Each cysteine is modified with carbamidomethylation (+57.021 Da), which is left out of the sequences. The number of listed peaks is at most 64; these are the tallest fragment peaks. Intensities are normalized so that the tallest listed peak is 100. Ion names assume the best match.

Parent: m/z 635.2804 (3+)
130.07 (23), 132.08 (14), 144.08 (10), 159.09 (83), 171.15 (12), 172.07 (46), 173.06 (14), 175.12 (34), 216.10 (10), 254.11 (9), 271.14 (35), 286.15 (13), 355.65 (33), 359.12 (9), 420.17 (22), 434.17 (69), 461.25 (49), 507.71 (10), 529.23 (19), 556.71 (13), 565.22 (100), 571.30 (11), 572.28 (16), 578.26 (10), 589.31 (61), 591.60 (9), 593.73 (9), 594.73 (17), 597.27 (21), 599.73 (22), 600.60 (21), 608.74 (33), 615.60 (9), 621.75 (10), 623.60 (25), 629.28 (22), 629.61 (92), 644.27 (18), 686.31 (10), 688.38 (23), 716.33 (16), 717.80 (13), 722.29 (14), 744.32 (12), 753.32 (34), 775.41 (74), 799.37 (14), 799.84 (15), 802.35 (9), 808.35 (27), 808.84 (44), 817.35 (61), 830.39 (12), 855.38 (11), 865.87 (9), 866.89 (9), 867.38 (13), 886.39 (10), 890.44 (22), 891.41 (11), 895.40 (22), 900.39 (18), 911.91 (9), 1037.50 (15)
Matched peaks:
y1 +R 175.12
y4 +SAQ 461.25
y5 +Q 589.31
y6 +V 688.38
y7 +S 775.41
y8 +D 890.44
y9 +F 1037.50
y12++ +MVE[+37.9469] 717.80
y13++ +A 753.32
y14++ +Q 817.35
y15++ +V 866.89
y15+++ 578.26
y16++ +G 895.40
y16+++ 597.27
b2 +NG 172.07
b3 +V 271.14
y2-NH3 286.15
y5-H2O 571.30
y5-NH3 572.28
y13-H2O++ 744.32
y14-H2O++ 808.35
y14-NH3++ 808.84
y16-H2O++ 886.39
b3-NH3 254.11
a2 144.08
parent-H2O+++ 629.28
parent-NH3+++ 629.61
QS internal 216.10
Top candidate: NGVQAMVEFDSVQSAQR, carrying a calcium ion in place of two protons (+37.947 Da) at an undetermined site
Reliability: high
Protein match: Heterogeneous nuclear ribonucleoprotein L (HNRNPL, P14866)
Species: Homo sapiens
Observed mass: 1902.819 Da

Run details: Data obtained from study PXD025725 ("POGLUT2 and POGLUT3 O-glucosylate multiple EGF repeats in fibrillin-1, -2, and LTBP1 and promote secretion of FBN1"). Derived from Homo sapiens. Conditions of this sample: strain: HEK293T; material: recombinant protein purified from conditioned medium; genotype: wild type; protein: FBN1 C-terminal fragment. The enzyme used for digestion was trypsin. Fragment spectra were generated by HCD and measured on Q Exactive.